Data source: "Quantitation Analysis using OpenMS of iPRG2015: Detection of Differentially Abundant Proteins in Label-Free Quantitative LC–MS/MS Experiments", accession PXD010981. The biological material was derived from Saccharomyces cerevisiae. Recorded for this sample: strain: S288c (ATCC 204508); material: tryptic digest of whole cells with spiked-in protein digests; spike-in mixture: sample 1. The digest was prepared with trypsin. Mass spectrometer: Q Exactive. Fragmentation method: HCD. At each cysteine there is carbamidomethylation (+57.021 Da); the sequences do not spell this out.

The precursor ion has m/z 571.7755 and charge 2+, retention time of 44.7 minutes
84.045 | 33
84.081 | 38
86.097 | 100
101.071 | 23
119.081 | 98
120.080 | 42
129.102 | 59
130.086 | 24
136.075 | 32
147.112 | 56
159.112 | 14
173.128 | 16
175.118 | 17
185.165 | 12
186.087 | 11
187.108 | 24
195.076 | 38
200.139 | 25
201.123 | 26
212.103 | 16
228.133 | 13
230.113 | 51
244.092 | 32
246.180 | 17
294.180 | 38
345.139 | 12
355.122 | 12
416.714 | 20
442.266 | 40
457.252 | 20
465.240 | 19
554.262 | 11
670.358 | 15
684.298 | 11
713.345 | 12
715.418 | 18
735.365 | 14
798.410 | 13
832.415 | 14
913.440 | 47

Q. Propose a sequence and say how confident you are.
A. TQDQVNYFK
Certainty: high, 99%

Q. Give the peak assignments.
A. [(84.05, "imm Q-17"), (84.08, "imm K-17"), (101.07, "imm Q"), (120.08, "imm F"), (129.10, "y1-18"), (130.09, "y1-17"), (136.08, "imm Y"), (147.11, "y1"), (212.10, "b2-18"), (230.11, "b2"), (294.18, "y2"), (345.14, "b3"), (670.36, "y5"), (798.41, "y6"), (913.44, "y7")]

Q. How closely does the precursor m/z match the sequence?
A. Referenced to the computed m/z of 571.7775, the error is -3.4 ppm.

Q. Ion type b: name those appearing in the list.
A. b2 and b3.